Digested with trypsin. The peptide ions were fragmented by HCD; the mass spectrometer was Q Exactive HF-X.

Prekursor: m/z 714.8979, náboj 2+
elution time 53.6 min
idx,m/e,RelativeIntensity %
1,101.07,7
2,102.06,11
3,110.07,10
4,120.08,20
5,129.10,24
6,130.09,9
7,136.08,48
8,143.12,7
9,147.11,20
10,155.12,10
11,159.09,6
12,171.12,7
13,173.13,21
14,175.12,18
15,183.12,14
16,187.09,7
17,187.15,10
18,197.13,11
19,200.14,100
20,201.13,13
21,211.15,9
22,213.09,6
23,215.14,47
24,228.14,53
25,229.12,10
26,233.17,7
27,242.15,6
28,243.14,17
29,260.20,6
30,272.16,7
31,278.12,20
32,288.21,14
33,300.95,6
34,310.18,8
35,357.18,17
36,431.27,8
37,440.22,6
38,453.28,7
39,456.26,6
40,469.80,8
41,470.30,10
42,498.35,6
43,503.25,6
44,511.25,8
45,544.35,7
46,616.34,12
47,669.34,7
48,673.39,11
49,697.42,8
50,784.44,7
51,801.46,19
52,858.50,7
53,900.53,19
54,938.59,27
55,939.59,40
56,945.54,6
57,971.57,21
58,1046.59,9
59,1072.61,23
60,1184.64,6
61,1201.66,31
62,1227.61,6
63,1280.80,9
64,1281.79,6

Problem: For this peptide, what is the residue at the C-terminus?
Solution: Residue: lysine (K).

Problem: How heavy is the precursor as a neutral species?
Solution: Neutral mass = 2 × (m/z − 1.00728) = 1427.781 Da.

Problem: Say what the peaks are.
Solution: 147.11 is y1; 260.20 is y2; 431.27 is y4; 544.35 is y5; 673.39 is y6; 801.46 is y7; 900.53 is y8; 971.57 is y9; 1072.61 is y10; 1201.66 is y11; 228.14 is b2; 357.18 is b3; 129.10 is y1-H2O; 130.09 is y1-NH3; 784.44 is y7-NH3; 440.22 is b4-H2O; 511.25 is b5-H2O; 200.14 is a2; 272.16 is int(TAV); 101.07 is Q immonium; 102.06 is E immonium

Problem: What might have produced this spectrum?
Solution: NIETAVQELNGLK
ID confidence: 99%
Next best: -

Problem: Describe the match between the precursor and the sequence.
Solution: theoretical_mz=714.8883; error=+13.5 ppm.

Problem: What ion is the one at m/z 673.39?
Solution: m/z 673.39 represents y6, namely the last 6 residues (ELNGLK), charge 1+.

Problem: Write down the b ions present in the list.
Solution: b2 and b3.